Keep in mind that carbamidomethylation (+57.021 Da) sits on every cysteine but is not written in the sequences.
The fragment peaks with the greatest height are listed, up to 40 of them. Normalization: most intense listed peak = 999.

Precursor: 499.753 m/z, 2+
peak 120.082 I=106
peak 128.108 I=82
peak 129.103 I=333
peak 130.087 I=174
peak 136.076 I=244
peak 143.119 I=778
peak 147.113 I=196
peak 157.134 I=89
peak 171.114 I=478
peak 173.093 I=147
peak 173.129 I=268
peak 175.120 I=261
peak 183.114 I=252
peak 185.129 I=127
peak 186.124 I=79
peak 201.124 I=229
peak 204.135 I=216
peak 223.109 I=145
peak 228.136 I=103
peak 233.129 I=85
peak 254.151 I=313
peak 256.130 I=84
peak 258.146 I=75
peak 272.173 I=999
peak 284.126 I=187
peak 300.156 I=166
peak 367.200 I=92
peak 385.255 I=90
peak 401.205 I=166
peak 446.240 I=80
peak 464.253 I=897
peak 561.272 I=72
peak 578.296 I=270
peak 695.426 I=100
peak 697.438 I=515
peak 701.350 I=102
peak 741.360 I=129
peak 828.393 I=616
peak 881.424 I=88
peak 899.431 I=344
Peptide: VASYNPYGK
P(correct): 0.99
Formula: C46H67N11O14; Explained intensity: 53%; Cleavages seen: 8 of 8; Observed mass: 997.491 Da
Interpreted peaks:
peak 120.082 I=106 (n/a)
peak 128.108 I=82 (n/a)
peak 129.103 I=333 (y1-H2O)
peak 130.087 I=174 (y1-NH3)
peak 136.076 I=244 (imm Y)
peak 143.119 I=778 (a2)
peak 147.113 I=196 (y1)
peak 157.134 I=89 (n/a)
peak 171.114 I=478 (b2)
peak 173.093 I=147 (n/a)
peak 173.129 I=268 (n/a)
peak 175.120 I=261 (n/a)
peak 183.114 I=252 (n/a)
peak 185.129 I=127 (n/a)
peak 186.124 I=79 (y2-H2O)
peak 201.124 I=229 (n/a)
peak 204.135 I=216 (y2)
peak 223.109 I=145 (n/a)
peak 228.136 I=103 (n/a)
peak 233.129 I=85 (n/a)
peak 254.151 I=313 (n/a)
peak 256.130 I=84 (n/a)
peak 258.146 I=75 (b3)
peak 272.173 I=999 (n/a)
peak 284.126 I=187 (n/a)
peak 300.156 I=166 (n/a)
peak 367.200 I=92 (y3)
peak 385.255 I=90 (n/a)
peak 401.205 I=166 (n/a)
peak 446.240 I=80 (y4-H2O)
peak 464.253 I=897 (y4)
peak 561.272 I=72 (y5-NH3)
peak 578.296 I=270 (y5)
peak 695.426 I=100 (n/a)
peak 697.438 I=515 (n/a)
peak 701.350 I=102 (n/a)
peak 741.360 I=129 (y6)
peak 828.393 I=616 (y7)
peak 881.424 I=88 (y8-H2O)
peak 899.431 I=344 (y8)

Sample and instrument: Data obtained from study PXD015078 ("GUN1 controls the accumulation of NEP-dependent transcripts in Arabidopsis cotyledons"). Origin (species): Arabidopsis thaliana. Proteins were digested with trypsin. MS instrument: Q Exactive.